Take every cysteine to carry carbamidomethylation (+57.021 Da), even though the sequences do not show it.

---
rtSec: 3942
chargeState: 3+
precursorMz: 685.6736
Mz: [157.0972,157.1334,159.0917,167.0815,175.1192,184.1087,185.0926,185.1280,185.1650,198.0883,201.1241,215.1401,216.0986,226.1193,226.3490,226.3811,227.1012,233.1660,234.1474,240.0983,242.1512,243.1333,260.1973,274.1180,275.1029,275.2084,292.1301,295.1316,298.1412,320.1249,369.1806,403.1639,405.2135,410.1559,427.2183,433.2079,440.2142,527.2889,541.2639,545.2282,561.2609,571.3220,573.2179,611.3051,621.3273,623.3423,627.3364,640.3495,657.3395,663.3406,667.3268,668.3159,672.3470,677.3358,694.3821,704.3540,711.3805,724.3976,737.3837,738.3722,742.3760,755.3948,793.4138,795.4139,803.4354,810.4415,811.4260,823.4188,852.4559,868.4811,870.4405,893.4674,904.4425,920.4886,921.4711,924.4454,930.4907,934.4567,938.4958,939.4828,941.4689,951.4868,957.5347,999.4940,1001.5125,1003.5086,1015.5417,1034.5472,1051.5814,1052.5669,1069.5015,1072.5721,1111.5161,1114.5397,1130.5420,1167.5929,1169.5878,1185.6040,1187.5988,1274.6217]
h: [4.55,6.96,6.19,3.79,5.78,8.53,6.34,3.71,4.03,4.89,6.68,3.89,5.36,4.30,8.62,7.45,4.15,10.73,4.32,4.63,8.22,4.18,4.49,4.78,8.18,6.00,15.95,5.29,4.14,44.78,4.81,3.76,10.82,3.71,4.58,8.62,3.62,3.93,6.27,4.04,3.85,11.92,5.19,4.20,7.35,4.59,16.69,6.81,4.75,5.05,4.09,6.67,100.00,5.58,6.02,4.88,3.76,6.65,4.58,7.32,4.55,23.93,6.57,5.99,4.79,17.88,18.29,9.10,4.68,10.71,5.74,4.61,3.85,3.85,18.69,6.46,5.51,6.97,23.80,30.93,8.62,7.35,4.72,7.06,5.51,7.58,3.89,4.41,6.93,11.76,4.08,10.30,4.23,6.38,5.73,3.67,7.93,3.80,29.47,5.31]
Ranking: none found
Neutral mass: 2053.999 Da

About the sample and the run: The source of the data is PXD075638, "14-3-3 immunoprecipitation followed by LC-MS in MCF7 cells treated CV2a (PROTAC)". organism=Homo sapiens. Recorded for this sample: strain: MCF7; material: cells; extract: pan-14-3-3 immunoprecipitation. The sample was digested using trypsin. Instrument and fragmentation method: Orbitrap Exploris 480, HCD.